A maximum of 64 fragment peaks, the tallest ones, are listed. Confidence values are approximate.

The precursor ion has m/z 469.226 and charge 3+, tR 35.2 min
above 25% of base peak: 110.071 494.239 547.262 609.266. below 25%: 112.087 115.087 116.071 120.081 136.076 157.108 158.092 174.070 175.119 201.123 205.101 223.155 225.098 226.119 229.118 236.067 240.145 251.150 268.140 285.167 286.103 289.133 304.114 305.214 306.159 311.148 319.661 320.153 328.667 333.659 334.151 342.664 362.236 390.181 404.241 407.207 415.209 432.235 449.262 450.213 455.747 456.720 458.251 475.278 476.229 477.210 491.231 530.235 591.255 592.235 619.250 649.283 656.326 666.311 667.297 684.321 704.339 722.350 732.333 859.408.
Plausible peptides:
  RQFDHLDSTMR (0.99)
Calculated mass: 1404.6568 Da; Matched intensity: 85%; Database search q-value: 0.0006; Source protein: Formimidoyltransferase-cyclodeaminase (Ftcd, Q91XD4); Location: 382-392; Protein's organism: Mus musculus
Peak labels:
110.07 imm(H)
112.09 imm(R-NH3)
120.08 imm(F)
157.11 y1-H2O+
158.09 y1-NH3+
175.12 y1+
201.12 internal LD-CO
223.16 internal HL-CO
229.12 internal LD
251.15 internal HL
268.14 b2-NH3+
285.17 b2+
286.10 internal DST-H2O
289.13 y2-NH3+
304.11 internal DST
306.16 y2+
333.66 b5-H2O++
334.15 b5-NH3++
342.66 b5++
390.18 y3-NH3+
404.24 a3+
407.21 y3+
415.21 b3-NH3+
432.24 b3+
456.72 b7++
476.23 y4-H2O+
477.21 y4-NH3+
491.23 b8-H2O++
494.24 y4+
530.24 b4-NH3+
547.26 b4+
591.26 y5-H2O+
592.24 y5-NH3+
609.27 y5+
656.33 a5+
666.31 b5-H2O+
667.30 b5-NH3+
684.32 b5+
704.34 y6-H2O+
722.35 y6+
859.41 y7+

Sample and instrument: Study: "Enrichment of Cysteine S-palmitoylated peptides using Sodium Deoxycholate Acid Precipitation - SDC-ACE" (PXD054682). Species in the dataset: Acyrthosiphon pisum and Mus musculus. Conditions of this sample: material: tissue membrane protein fraction (pooled TMT mix of six tissues); tmt channels: kidney, heart, brain, liver, brown adipose tissue, white adipose tissue (2 replicates each), tissue mixture; extract: SDC-ACE enriched de-palmitoylated peptides; method: TMTpro labelling, high pH RP fractionation, Orbitrap Exploris 480, HCD; fraction: high pH fraction 04. Enzyme: trypsin. Frag. method: HCD.